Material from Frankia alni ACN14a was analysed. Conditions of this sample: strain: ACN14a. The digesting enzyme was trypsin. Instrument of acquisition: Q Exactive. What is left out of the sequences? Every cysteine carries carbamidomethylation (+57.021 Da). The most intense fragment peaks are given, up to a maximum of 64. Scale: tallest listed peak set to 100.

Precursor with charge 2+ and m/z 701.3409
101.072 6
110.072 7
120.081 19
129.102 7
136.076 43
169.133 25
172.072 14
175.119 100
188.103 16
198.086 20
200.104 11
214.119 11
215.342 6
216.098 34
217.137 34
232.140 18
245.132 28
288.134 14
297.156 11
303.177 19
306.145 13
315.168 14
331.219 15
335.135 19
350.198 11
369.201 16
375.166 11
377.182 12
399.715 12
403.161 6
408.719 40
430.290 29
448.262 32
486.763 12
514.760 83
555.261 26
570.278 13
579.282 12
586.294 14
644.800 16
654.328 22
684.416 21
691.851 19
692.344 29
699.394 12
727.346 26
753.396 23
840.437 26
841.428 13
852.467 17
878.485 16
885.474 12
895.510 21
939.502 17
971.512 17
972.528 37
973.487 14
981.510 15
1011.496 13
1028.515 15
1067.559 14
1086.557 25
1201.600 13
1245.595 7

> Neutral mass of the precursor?
Multiplying (m/z − 1.00728) by 2 gives a neutral mass of 1400.667 Da.

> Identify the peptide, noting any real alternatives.
LMEPDEAADVRR, 99%

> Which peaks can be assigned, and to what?
y_1 at 175.119 | y_9++ at 514.760 | y_7++ at 408.719 | a_2 at 217.137 | p-H2O++ at 692.344 | y_3 at 430.290 | b_2 at 245.132 | y_11++ at 644.800 | y_9 at 1028.515 | y_2 at 331.219 | y_10-H2O++ at 570.278 | y_10++ at 579.282 | y_7-H2O++ at 399.715
Probable second peptide in the scan: ASFAEPVPAAERR, 2+, precursor 700.87. Ions: b_3 at 306.145 | b_4 at 377.182 | y_6 at 699.394 | y_8 at 895.510